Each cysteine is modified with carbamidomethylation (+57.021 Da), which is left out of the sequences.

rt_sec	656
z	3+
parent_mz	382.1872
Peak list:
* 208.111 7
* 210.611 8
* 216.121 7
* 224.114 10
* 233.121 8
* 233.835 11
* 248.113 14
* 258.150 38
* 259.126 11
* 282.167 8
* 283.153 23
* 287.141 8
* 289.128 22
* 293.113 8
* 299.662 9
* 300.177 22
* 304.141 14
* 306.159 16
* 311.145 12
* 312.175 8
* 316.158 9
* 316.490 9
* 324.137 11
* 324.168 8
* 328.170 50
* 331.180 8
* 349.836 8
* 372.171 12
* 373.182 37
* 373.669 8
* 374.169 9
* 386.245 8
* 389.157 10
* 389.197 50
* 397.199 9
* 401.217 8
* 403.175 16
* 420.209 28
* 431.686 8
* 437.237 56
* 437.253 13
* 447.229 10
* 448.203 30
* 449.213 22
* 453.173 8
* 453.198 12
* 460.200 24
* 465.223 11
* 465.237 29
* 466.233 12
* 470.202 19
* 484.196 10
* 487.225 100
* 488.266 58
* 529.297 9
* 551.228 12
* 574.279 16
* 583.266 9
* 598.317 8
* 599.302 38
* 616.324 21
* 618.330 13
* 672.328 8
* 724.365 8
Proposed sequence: RGNHQVM(+15.99)MR, 90% or RGNHQVMM(+15.99)R, 5%
The fragments leave the site open.
Calculated monoisotopic mass: 1143.5390 Da
Error: +0.7 ppm
Intensity explained: 39%
Cleavages seen: 4 of 8
Residues whose order the peaks leave open: R1-N3, Q5-V6, M8-R9
Identified fragments (top candidate):
mz,ion
306.16,y2
453.20,y3
328.17,b3
465.24,b4
233.12,b4(2+)
420.21,b7(2+)
289.13,y2-NH3
389.20,y3-CH4SO
488.27,y4-CH4SO
616.32,y5-CH4SO
311.15,b3-NH3
447.23,b4-H2O
448.20,b4-NH3
224.11,b4-H2O(2+)
300.18,a3
437.24,a4

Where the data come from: Taxon: Caulobacter vibrioides NA1000. Experimental condition: strain: NA1000; material: whole cells. Peptides were produced with trypsin as the protease. The data come from timsTOF Pro.